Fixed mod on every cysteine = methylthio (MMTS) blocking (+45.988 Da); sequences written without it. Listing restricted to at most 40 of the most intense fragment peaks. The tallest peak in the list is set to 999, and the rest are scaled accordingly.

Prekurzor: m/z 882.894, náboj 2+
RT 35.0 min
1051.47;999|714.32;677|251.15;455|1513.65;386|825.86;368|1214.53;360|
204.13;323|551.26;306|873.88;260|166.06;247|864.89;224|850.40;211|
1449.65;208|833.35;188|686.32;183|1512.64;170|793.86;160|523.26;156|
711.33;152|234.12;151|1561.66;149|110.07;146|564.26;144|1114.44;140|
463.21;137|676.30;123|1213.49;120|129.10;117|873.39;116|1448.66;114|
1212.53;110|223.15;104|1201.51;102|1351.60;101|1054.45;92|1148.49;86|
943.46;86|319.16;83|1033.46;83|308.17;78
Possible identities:
- VGQEHYPNEFTSGDGK (confidence 99%)
Elemental formula: C76H109N21O28; Calculated monoisotopic mass: 1763.7751 Da; Share of listed intensity explained: 57%; Protein: Beta-ureidopropionase (Upb1, Q03248); Protein positions: 289-304; Species: Rattus norvegicus
Peaks accounted for:
immonium H: 110.07
a2: 129.10
y2: 204.13
y3: 319.16
y5: 463.21
a5: 523.26
b5: 551.26
y6: 564.26
y12(2+): 676.30
a6: 686.32
y7: 711.33
b6: 714.32
y15(2+): 833.35
prec-H2O(2+): 873.88
y10-H2O: 1033.46
y10: 1051.47
b9: 1054.45
y11: 1214.53
y12: 1351.60
b14: 1561.66

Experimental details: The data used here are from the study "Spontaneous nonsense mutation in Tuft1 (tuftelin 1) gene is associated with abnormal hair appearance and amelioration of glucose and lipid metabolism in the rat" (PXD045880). The sample analysed here came from Rattus norvegicus. For digestion, trypsin was used. Instrument: Orbitrap Exploris 480; fragmentation: HCD.